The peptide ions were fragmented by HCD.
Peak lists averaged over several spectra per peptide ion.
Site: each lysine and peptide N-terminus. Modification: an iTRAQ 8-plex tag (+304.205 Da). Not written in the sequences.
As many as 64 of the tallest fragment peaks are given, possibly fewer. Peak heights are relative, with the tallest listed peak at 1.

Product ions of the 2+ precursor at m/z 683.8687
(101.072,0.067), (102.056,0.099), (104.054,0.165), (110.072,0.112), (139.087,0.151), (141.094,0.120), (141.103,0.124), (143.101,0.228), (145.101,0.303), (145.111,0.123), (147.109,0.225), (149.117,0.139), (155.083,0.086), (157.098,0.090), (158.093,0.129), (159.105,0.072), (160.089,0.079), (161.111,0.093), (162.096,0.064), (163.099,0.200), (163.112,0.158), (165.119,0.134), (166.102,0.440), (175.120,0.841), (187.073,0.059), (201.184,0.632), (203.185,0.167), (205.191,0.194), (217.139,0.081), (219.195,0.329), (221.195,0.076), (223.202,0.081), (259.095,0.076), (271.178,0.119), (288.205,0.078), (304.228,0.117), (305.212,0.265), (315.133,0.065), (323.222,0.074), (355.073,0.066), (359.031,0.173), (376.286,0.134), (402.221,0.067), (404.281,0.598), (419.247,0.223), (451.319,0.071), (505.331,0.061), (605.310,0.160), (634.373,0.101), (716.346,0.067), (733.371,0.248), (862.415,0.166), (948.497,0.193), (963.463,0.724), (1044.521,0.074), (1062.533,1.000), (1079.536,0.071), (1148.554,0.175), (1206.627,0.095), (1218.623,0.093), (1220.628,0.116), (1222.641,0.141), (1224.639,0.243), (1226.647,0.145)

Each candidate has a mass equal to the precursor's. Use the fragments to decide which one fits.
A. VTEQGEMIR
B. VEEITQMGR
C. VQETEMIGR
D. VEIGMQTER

A
Matches (b and y ions) = 12 for A, 3 for B, 4 for C and 3 for D.

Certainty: very high
Ions assigned:
Q immonium: 101.072
E immonium: 102.056
M immonium: 104.054
y1-NH3: 158.093
y1: 175.120
internal GE: 187.073
y2-NH3: 271.178
y2: 288.205
whole tag: 305.212
internal EQG: 315.133
a1: 376.286
y3-NH3: 402.221
b1: 404.281
y3: 419.247
b2: 505.331
y5: 605.310
b3: 634.373
y6-NH3: 716.346
y6: 733.371
y7: 862.415
b6: 948.497
y8: 963.463
b7: 1079.536